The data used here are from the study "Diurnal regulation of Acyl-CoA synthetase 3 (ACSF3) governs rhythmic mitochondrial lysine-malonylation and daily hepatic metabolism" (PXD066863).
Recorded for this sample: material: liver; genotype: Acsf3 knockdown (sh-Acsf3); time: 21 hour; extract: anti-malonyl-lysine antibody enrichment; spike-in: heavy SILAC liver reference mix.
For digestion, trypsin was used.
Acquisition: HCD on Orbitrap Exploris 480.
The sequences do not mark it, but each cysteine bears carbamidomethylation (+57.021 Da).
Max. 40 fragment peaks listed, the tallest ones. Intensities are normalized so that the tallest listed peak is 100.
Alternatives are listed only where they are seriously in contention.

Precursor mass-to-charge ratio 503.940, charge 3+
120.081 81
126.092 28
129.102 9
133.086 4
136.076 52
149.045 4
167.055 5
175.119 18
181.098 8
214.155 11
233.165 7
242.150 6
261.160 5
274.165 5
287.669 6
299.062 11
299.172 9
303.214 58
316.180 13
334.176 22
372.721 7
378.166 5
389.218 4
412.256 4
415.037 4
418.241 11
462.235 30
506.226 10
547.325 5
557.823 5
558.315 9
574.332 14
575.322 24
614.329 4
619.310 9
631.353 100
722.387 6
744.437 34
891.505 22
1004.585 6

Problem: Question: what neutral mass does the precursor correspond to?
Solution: (m/z − 1.00728) × 3 = 1508.798 Da.

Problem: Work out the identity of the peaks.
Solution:
- 631.353: y6
- 120.081: Imm-F
- 303.214: y2
- 136.076: Imm-Y
- 744.437: y7
- 891.505: y8
- 175.119: y1
- 574.332: y5
- 316.180: y6++
- 214.155: internal-QI-CO
- 418.241: y3
- 506.226: b3
- 558.315: y10-NH3++
- 619.310: b4
- 372.721: y7++
- 233.165: internal-IF-CO
- 242.150: internal-QI
- 1004.585: y9
- 287.669: y5++
- 378.166: b2
- 261.160: internal-IF
- 557.823: y10-H2O++
- 614.329: y6-NH3
- 389.218: internal-QIF

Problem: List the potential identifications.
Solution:
1. YK(mal)QIFLGGVDKR, high